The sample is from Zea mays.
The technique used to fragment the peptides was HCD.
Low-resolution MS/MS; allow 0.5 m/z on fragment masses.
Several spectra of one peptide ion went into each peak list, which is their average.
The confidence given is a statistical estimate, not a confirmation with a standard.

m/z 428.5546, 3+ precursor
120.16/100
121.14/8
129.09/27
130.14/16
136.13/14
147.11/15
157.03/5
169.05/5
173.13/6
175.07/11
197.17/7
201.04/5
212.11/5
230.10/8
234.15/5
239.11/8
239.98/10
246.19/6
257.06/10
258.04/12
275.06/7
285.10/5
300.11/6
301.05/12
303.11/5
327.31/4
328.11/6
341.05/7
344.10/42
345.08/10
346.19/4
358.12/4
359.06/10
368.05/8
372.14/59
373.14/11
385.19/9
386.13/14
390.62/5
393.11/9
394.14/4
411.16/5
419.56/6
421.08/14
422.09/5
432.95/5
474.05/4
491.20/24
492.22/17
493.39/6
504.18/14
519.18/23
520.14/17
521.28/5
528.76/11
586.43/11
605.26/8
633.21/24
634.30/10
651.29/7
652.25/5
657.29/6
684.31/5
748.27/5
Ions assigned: 147.11 y1 +K, 275.06 y2 +Q, 504.18 y4 +TQ, 651.29 y5 +F, 301.05 b3 +RGS, 372.14 b4 +A, 519.18 b5 +F, 633.21 b6 +N, 390.62 b7(2+) +F, 257.06 y2-18, 258.04 y2-17, 385.19 y3-18, 386.13 y3-17, 344.10 a4, 120.16 imm. F, 373.14 b4 iso1, 634.30 b6 iso1
ID: RGSAFNFTQQK
Estimated confidence: 99%
Modifications: none
Calculated mass: 1282.6418 Da
Residues whose order the peaks leave open: R1-S3, T8-Q9